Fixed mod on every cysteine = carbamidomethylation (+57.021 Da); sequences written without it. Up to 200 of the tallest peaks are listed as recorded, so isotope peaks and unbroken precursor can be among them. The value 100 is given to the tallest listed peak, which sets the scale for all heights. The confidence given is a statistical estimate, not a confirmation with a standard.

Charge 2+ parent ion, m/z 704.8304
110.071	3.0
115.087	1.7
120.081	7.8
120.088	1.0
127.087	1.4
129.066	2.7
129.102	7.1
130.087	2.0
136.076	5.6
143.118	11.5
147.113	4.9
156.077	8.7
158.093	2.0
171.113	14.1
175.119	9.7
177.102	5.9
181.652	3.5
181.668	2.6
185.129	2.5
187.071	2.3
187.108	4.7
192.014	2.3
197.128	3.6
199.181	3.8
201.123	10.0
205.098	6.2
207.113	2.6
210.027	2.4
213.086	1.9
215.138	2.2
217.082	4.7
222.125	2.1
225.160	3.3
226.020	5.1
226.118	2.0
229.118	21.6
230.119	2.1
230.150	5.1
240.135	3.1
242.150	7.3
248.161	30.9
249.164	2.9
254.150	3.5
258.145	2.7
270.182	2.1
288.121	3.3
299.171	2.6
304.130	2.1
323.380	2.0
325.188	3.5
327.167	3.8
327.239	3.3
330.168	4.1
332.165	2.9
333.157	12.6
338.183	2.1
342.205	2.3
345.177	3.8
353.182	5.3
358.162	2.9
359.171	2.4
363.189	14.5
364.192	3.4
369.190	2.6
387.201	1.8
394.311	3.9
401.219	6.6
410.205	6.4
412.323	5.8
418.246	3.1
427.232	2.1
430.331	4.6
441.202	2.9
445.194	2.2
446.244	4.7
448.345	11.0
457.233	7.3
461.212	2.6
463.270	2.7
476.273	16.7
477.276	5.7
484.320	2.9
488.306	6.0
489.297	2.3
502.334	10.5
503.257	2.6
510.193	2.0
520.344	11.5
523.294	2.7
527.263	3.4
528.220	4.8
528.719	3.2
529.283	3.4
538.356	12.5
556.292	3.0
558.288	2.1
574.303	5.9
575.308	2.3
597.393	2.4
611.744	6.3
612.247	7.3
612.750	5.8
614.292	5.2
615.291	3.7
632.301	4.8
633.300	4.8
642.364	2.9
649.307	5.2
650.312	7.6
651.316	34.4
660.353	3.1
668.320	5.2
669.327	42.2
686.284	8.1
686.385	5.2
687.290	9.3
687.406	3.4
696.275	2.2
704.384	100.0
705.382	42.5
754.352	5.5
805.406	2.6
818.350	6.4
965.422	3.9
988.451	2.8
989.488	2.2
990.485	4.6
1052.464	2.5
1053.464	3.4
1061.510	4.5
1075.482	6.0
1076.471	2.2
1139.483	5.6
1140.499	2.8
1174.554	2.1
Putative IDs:
  VAVSSFGM(+15.99)SGTNVH | 0.90
Mass error: +0.7 ppm
Bond coverage: 9 of 13
Source protein: Probable multifunctional mycocerosic acid synthase membrane-associated Mas (mas, I6Y231)
Taxon: Mycobacterium tuberculosis
Measured neutral mass: 1407.646 Da
Stretches of unproven order: V1-A2, G7-M8, G10-T11, N12-V13
Peak assignments: 110.071 (immonium H) | 120.081 (immonium F) | 143.118 (a2) | 156.077 (y1) | 171.113 (b2) | 270.182 (b3) | 369.190 (y3) | 527.263 (y5) | 614.292 (y6) | 615.291 (y6 isotope) | 754.352 (y8-CH4SO) | 818.350 (y8) | 965.422 (y9) | 988.451 (y10-CH4SO) | 1052.464 (y10) | 1075.482 (y11-CH4SO) | 1139.483 (y11) | 1174.554 (y12-CH4SO)

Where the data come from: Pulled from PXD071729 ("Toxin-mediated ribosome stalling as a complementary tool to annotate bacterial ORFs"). The origin of the sample is Mycobacterium tuberculosis H37Rv. The digesting enzyme was trypsin. MS instrument: Orbitrap Eclipse.